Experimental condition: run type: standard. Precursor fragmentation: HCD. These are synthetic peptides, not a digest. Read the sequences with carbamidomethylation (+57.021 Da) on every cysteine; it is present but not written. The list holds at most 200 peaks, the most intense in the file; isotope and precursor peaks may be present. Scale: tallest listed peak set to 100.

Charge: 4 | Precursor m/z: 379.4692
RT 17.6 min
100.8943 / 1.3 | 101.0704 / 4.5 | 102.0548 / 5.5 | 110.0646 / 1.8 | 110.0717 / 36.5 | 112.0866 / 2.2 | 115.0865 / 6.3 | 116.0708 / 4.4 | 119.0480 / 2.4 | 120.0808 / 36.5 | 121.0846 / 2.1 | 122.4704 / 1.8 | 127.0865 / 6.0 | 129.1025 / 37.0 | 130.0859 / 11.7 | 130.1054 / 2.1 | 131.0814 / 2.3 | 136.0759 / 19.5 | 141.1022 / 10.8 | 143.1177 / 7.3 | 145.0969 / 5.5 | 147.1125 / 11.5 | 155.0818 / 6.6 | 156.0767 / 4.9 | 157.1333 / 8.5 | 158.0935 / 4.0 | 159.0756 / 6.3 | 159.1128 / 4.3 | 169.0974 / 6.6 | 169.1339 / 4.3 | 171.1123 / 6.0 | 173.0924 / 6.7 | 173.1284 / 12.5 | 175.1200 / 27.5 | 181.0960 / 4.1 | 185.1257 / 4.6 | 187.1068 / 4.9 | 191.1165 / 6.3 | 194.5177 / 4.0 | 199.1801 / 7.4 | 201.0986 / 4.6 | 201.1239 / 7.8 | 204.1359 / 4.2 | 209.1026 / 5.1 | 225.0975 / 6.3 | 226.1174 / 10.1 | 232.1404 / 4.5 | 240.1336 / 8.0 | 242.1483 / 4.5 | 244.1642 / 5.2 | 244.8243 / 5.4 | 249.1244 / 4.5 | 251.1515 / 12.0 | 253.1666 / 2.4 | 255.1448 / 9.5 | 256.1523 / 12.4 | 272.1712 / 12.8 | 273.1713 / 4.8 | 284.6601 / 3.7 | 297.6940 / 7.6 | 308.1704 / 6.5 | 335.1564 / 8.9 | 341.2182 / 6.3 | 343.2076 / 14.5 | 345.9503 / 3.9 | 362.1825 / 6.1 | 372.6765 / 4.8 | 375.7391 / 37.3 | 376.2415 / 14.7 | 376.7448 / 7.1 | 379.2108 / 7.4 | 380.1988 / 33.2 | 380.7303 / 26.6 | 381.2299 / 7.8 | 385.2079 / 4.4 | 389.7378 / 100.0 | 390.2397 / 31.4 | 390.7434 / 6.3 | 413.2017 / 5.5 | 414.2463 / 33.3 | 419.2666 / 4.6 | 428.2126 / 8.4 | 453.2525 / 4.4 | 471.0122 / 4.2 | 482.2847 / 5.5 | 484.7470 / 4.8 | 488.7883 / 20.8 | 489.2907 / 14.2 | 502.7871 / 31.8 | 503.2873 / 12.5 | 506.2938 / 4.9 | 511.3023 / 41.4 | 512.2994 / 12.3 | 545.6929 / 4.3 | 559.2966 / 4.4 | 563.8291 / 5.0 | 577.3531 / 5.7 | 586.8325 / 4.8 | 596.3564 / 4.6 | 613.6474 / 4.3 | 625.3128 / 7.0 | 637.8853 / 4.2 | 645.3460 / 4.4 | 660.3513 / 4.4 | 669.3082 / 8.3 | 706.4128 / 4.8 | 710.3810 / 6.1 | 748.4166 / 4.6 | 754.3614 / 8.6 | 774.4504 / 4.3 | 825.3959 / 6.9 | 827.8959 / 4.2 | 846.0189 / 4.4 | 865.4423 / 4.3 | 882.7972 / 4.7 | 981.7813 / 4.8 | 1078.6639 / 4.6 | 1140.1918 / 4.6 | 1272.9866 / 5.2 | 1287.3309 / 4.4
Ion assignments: 175.1200 [y1], 272.1712 [y2], 343.2076 [y3], 414.2463 [y4], 511.3023 [y5], 256.1523 [y5²⁺], 297.6940 [b5²⁺], 389.7378 [b7²⁺], 502.7871 [b9²⁺], 586.8325 [b11²⁺], 158.0935 [y1-NH3], 255.1448 [y2-NH3], 253.1666 [b4-H2O²⁺], 577.3531 [b5-NH3], 240.1336 [internal-PAA], 102.0548 [imm E], 112.0866 [imm R-NH3], 390.2397 [b7²⁺ 13C], 390.7434 [b7²⁺ 13C2], 503.2873 [b9²⁺ 13C]
Sequence: RPLRAPSPEPAAPR (0.99)
Modifications: none
Precursor error: -0.0 ppm
Share of listed intensity explained: 32%